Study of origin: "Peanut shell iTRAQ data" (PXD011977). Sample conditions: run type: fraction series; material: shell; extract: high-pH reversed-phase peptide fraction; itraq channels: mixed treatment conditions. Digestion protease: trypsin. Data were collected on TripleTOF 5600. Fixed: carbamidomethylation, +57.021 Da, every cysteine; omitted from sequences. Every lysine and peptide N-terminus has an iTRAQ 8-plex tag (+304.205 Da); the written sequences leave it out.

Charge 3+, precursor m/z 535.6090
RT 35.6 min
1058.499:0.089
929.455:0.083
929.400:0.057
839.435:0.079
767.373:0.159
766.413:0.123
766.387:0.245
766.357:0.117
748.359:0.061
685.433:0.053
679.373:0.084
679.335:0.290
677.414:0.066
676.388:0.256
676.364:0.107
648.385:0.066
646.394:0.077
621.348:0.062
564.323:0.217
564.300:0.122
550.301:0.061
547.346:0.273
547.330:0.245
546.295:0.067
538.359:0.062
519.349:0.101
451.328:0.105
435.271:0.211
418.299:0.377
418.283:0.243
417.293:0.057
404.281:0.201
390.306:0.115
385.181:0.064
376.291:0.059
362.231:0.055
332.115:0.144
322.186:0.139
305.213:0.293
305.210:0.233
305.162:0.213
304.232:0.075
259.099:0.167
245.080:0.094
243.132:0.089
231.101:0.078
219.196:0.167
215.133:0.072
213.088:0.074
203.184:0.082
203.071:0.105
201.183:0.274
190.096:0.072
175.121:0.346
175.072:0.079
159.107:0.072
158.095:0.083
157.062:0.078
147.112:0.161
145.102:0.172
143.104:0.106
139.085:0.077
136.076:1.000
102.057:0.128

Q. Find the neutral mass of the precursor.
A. From (m/z − 1.00728) × 3 we get 1603.805 Da.

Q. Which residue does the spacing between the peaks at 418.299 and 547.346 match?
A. The spacing comes out at 129.047. That corresponds to glutamate (E), residue mass 129.043.

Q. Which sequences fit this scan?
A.
* IEEYSDEIFR: near certain

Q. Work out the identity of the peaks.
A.
y1: 175.121
y2: 322.186
y3: 435.271
y4: 564.323
y5: 679.335
y6: 766.387
y7: 929.455
y8: 1058.499
b1: 418.299
b2: 547.346
b3: 676.388
b4: 839.435
y1-NH3: 158.095
y2-NH3: 305.162
y4-H2O: 546.295
y6-H2O: 748.359
a1: 390.306
a2: 519.349
a3: 648.385
int DE: 245.080
int SDE: 332.115
imm E: 102.057
imm Y: 136.076
tag ion: 305.213

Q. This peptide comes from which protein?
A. Ferredoxin--NADP reductase, chloroplastic (Ahy_Scaffold6g107842, A0A444WPH6), residues 315 to 324.

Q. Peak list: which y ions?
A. y1, y2, y3, y4, y5, y6, y7 and y8.

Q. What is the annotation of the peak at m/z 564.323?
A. Assignment for m/z 564.323: y4, i.e. the last 4 residues (EIFR), charge 1+.